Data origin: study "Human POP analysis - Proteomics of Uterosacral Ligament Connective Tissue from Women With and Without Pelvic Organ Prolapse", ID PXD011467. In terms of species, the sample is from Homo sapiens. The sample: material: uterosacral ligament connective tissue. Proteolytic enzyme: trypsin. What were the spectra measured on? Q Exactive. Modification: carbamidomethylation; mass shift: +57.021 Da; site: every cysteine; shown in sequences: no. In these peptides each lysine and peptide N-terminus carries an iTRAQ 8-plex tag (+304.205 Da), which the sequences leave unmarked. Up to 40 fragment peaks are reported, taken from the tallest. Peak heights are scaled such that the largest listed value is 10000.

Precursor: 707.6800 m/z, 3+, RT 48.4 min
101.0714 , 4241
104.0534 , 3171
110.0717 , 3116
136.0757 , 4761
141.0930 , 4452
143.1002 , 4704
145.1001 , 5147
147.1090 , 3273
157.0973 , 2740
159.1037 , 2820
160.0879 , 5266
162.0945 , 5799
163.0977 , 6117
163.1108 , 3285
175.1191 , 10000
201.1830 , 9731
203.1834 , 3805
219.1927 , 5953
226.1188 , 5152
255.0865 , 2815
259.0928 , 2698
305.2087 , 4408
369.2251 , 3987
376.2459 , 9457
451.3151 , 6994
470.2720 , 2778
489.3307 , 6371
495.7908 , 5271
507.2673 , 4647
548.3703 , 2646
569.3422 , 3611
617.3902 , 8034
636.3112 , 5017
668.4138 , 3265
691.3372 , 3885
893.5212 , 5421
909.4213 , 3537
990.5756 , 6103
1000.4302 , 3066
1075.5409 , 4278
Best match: SDEFGCMPPQVVTPPR (very high)
PTMs: only the fixed ones; Theoretical neutral mass: 2120.0338 Da; Matched intensity: 32%; Backbone bonds with an ion: 10 of 15; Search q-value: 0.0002; Residues the ladder does not order: S1-D2, F4-C6, P9-Q10
Annotated peaks: 175.12: y_1 | 990.58: y_9 | 893.52: y_8 | 495.79: y_9^2+ | 636.31: b_3 | 507.27: b_2 | 101.07: imm Q | 369.23: y_3 | 569.34: y_5 | 668.41: y_6 | 104.05: imm M | 1000.43: b_6 | 470.27: y_4